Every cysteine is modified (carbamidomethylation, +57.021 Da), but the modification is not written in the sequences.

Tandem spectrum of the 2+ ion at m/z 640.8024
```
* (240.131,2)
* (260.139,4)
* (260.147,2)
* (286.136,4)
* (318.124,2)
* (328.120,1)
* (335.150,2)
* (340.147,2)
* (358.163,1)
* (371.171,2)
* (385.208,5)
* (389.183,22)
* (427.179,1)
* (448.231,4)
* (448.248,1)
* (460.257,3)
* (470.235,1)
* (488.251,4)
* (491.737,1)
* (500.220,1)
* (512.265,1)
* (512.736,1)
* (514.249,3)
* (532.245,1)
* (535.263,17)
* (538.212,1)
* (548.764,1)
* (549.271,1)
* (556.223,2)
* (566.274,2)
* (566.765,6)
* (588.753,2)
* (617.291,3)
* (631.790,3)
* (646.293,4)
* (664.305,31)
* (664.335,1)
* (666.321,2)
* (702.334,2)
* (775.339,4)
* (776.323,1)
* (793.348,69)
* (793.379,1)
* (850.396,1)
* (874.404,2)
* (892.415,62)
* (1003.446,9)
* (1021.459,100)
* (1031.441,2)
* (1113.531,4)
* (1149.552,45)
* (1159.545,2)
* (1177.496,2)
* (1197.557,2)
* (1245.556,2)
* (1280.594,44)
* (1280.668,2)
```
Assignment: MKEVEESICR - 99%
Modified residues: only the fixed ones; Formula: C51H89N15O19S2; Theoretical neutral mass: 1279.5901 Da; Error: +0.1 ppm; Intensity explained: 88%; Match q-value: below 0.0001; Residues the ladder does not order: C9-R10
Peak identities:
```
* (240.131,2) [n/a]
* (260.139,4) [b2]
* (260.147,2) [n/a]
* (286.136,4) [n/a]
* (318.124,2) [y2-NH3]
* (328.120,1) [n/a]
* (335.150,2) [y2]
* (340.147,2) [n/a]
* (358.163,1) [n/a]
* (371.171,2) [b3-H2O]
* (385.208,5) [n/a]
* (389.183,22) [b3]
* (427.179,1) [n/a]
* (448.231,4) [y3]
* (448.248,1) [n/a]
* (460.257,3) [a4]
* (470.235,1) [n/a]
* (488.251,4) [b4]
* (491.737,1) [n/a]
* (500.220,1) [n/a]
* (512.265,1) [n/a]
* (512.736,1) [n/a]
* (514.249,3) [n/a]
* (532.245,1) [n/a]
* (535.263,17) [y4]
* (538.212,1) [n/a]
* (548.764,1) [n/a]
* (549.271,1) [n/a]
* (556.223,2) [n/a]
* (566.274,2) [y9-H2O 2+]
* (566.765,6) [y9-NH3 2+]
* (588.753,2) [n/a]
* (617.291,3) [b5]
* (631.790,3) [precursor-H2O 2+]
* (646.293,4) [y5-H2O]
* (664.305,31) [y5]
* (664.335,1) [n/a]
* (666.321,2) [n/a]
* (702.334,2) [n/a]
* (775.339,4) [y6-H2O]
* (776.323,1) [y6-NH3]
* (793.348,69) [y6]
* (793.379,1) [n/a]
* (850.396,1) [n/a]
* (874.404,2) [y7-H2O]
* (892.415,62) [y7]
* (1003.446,9) [y8-H2O]
* (1021.459,100) [y8]
* (1031.441,2) [n/a]
* (1113.531,4) [n/a]
* (1149.552,45) [y9]
* (1159.545,2) [n/a]
* (1177.496,2) [n/a]
* (1197.557,2) [n/a]
* (1245.556,2) [n/a]
* (1280.594,44) [precursor]
* (1280.668,2) [n/a]
```

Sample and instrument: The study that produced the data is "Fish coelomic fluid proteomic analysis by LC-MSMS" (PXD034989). Enzymatic digestion was performed using trypsin. Source instrument: timsTOF Pro.